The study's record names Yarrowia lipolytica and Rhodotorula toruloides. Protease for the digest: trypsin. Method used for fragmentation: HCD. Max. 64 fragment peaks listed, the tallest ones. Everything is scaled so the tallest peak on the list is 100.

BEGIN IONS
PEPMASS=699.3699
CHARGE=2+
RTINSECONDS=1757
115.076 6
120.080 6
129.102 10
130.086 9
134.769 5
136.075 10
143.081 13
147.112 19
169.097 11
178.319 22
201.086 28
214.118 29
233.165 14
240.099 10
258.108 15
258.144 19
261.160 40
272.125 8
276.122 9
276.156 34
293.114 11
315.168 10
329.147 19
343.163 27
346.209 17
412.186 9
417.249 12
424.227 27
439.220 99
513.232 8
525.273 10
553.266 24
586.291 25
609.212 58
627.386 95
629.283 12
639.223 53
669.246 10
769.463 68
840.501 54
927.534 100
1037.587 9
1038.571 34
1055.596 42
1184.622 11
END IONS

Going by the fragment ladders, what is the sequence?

The precursor at m/z 699.3699, charge 2+, has a neutral mass of 1396.725 Da.

Reading the y ions from the C-terminus, with water plus a proton (19.018) as the start:
y1 147.112: +128.094 = K
y3 346.209: +199.097 = maybe A + Q; order not shown
y4 417.249: +71.040 = A
y6 627.386: +210.137 = maybe L/I + P; order not shown
y8 769.463: +142.077 = perhaps A + A
y9 840.501: +71.038 = A
y10 927.534: +87.033 = S
y11 1055.596: +128.062 = Q
y12 1184.622: +129.026 = perhaps E
From the final y ion to the whole peptide (MH+): 213.11 = maybe G + R, or N + V; order not shown

b series, reading in from the N-terminus, initial value a proton (1.007):
b2 143.081: +142.074 = perhaps A + A
b3 214.118: +71.037 = A
b4 343.163: +129.045 = perhaps E
b(n) 629.283: +286.120 = a gap of unknown composition

Result: {142.074}A{129.045}QSA{142.077}{210.137}A{199.097}K, incomplete where a mass is shown.

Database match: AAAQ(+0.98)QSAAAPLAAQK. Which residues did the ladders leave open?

AA accounts for the 142.074 gap (calc. 142.074).
Q(+0.98) accounts for the 129.045 gap (calc. 129.043).
AA accounts for the 142.077 gap (calc. 142.074).
PL accounts for the 210.137 gap (calc. 210.137).
AQ accounts for the 199.097 gap (calc. 199.096).
The peptide's calculated mass is 1396.731 Da.

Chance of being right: 0.99
Peak identities:
* 129.102 = y(1)-H2O
* 130.086 = y(1)-NH3
* 143.081 = b(2)
* 147.112 = y(1)
* 169.097 = int(AP)
* 201.086 = int(AQ(+0.98))
* 214.118 = b(3)
* 258.108 = int(Q(+0.98)Q)
* 258.144 = y(2)-NH3
* 272.125 = int(AAQ(+0.98))
* 315.168 = a(4)
* 329.147 = int(AQ(+0.98)Q)
* 343.163 = b(4)
* 346.209 = y(3)
* 417.249 = y(4)
* 627.386 = y(6)
* 629.283 = b(7)
* 769.463 = y(8)
* 840.501 = y(9)
* 927.534 = y(10)
* 1037.587 = y(11)-H2O
* 1038.571 = y(11)-NH3
* 1055.596 = y(11)
* 1184.622 = y(12)